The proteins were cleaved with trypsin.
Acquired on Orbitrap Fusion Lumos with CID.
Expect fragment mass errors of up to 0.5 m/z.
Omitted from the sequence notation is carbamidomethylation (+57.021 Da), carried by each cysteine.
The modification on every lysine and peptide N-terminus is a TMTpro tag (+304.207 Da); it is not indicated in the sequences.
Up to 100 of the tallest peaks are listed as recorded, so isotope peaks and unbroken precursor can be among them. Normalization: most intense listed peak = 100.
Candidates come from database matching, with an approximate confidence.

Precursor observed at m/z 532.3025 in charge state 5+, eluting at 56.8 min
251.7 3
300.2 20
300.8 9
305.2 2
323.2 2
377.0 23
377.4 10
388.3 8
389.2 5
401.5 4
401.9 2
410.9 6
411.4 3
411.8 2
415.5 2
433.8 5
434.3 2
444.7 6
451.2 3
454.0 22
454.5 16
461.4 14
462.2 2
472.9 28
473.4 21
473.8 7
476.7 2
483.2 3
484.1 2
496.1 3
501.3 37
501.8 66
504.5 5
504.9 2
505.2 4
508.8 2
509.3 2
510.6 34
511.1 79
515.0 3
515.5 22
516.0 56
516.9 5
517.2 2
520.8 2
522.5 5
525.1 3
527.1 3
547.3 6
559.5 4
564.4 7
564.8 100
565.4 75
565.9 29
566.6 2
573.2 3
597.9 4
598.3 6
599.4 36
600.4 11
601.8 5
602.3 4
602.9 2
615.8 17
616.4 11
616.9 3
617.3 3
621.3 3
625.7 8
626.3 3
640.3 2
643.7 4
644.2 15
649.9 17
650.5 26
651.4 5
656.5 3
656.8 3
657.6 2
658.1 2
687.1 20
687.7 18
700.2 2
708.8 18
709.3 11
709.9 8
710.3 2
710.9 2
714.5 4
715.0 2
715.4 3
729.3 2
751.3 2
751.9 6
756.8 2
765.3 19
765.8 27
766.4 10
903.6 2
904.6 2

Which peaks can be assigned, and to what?
y5 (599.4); y5++ (300.2); y7++ (564.8); y9++ (649.9); b3 (729.3); b7++ (615.8); b9++ (708.8); b10++ (765.8); b10+++ (510.6); b12+++ (687.1); y5 M+1 (600.4)

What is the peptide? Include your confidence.
  YTCHVQHEGLPKPLTLR - firm

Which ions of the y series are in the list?
y5, y7 and y9.